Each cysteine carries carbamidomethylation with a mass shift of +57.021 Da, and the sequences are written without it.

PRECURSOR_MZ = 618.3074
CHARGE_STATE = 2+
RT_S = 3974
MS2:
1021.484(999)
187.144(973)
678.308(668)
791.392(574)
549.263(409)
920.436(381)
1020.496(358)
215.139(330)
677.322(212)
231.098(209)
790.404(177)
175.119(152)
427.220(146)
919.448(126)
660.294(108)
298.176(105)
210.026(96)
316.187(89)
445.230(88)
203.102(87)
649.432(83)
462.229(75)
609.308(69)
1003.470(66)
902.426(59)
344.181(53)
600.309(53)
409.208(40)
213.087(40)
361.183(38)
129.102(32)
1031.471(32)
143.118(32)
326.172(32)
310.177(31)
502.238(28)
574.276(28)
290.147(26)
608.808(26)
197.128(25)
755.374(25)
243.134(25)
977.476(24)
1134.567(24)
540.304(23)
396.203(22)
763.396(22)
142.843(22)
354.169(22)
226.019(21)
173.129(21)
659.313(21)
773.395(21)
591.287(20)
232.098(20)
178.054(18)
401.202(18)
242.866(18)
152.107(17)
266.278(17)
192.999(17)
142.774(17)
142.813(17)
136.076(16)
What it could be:
1. TLTEIQ[+0.9840]STADR | 98%
Modifications: deamidation on Q6
Calculated monoisotopic mass: 1234.6041 Da
Precursor error: -3.1 ppm
Explained intensity: 78%
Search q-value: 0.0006
Measured neutral mass: 1234.600 Da
Order taken from the database: none
Fragment ions: 175.119 = y1, 187.144 = a2, 197.128 = b2-H2O, 203.102 = int(TE-CO), 213.087 = int(TE-H2O), 215.139 = b2, 231.098 = int(TE), 232.098 = int(TE) isotope, 243.134 = int(EI), 290.147 = y2, 298.176 = b3-H2O, 316.187 = b3, 326.172 = int(LTE-H2O), 344.181 = int(LTE), 361.183 = y3, 396.203 = y7^2+, 427.220 = b4-H2O, 445.230 = b4, 462.229 = y4, 502.238 = y9-H2O^2+, 540.304 = b5-H2O, 549.263 = y5, 609.308 = precursor-H2O^2+, 660.294 = y6-H2O, 678.308 = y6, 791.392 = y7, 902.426 = y8-H2O, 920.436 = y8, 1003.470 = y9-H2O, 1021.484 = y9, 1134.567 = y10

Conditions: The protease used was trypsin. Recorded with HCD fragmentation (instrument: Orbitrap Fusion).